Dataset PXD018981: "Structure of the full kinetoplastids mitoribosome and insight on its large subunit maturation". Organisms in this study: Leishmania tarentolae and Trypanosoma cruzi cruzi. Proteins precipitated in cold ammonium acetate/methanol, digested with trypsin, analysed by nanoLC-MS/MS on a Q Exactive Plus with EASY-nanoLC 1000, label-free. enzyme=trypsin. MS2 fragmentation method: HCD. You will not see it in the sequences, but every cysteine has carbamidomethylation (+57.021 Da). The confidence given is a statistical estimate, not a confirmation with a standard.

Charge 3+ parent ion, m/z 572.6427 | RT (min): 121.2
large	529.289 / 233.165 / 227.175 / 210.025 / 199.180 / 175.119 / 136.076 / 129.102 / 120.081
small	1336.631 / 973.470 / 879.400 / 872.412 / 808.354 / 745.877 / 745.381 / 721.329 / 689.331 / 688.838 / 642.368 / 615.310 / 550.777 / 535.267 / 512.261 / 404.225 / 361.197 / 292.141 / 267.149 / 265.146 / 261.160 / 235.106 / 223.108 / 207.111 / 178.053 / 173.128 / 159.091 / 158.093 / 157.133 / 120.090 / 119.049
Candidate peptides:
- LLLFEGFQHRWNR (prob. 0.90)
Modifications: none
Chemical formula: C81H118N24O18
Backbone bonds with an ion: 5 of 12
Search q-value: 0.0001
Observed mass: 1714.906 Da
What each peak is:
120.081 → immonium F
158.093 → y1-17
159.091 → immonium W
175.119 → y1
199.180 → a2
227.175 → b2
233.165 → internal LF-28
261.160 → internal LF
550.777 → y8^2
615.310 → y9^2
688.838 → y10^2
745.381 → y11^2
745.877 → y11^2 iso1